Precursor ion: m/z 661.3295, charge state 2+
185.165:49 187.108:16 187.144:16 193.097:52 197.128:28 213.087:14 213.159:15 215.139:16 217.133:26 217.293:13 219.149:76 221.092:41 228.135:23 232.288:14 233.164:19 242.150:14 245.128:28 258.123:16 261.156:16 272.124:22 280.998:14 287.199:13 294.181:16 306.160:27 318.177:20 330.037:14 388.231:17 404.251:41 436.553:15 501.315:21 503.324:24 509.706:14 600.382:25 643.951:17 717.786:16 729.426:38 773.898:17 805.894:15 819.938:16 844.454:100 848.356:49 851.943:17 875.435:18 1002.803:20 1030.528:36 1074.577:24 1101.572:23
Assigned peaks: a2 (193.097) | b2 (221.092) | y4 (388.231) | y5 (501.315) | y6 (600.382) | y7 (729.426) | y8 (844.454) | y9 (1030.528) | y10 (1101.572)
Top hit: GYAWDEVIAAAR [99%]
Theoretical neutral mass: 1320.6463 Da | Error: -1.4 ppm | Matched intensity: 30% | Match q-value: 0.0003 | Source protein: NAD-dependent epimerase/dehydratase family protein/3-beta hydroxysteroid dehydrogenase/isomerase family protein (CT1949, Q8KB45) | Location: 237-248 | Neutral mass: 1320.644 Da | Residues whose order the peaks leave open: G1-Y2, A9-R12

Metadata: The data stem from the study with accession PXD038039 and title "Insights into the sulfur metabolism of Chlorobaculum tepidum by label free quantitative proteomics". Organism of origin: Chlorobaculum tepidum TLS. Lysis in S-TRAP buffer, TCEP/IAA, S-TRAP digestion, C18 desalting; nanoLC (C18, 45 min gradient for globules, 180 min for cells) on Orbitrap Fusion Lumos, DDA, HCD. Recorded for this sample: material: whole cell lysate; time: 40 hours post incubation. Enzymatic digestion was performed using trypsin. Fragmentation technique: HCD.